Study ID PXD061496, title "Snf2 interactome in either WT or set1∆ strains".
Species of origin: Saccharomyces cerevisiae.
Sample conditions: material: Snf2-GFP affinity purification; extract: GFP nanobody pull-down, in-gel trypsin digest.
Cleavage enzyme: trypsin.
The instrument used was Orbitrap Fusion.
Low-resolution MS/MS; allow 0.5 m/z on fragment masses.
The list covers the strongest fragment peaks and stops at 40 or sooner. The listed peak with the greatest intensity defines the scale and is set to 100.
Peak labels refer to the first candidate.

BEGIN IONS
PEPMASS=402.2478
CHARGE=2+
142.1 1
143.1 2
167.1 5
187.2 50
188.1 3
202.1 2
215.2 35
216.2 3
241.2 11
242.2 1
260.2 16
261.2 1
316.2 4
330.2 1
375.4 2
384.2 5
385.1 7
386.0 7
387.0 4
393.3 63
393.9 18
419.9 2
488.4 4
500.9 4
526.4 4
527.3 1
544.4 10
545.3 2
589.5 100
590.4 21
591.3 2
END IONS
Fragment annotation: 260.2 -> y2+ +LK, 375.4 -> y3+ +D, 488.4 -> y4+ +L, 589.5 -> y5+ +T, 215.2 -> b2+ +TL, 316.2 -> b3+ +T, 544.4 -> b5+ +LD, 526.4 -> b5-H2O+, 187.2 -> a2+, 393.3 -> p-H2O++, 527.3 -> b5-H2O+ isotope, 545.3 -> b5+ isotope, 590.4 -> y5+ isotope
Best hit: TLTLDLK
Confidence in the match: likely, 75%
Measured neutral mass: 802.481 Da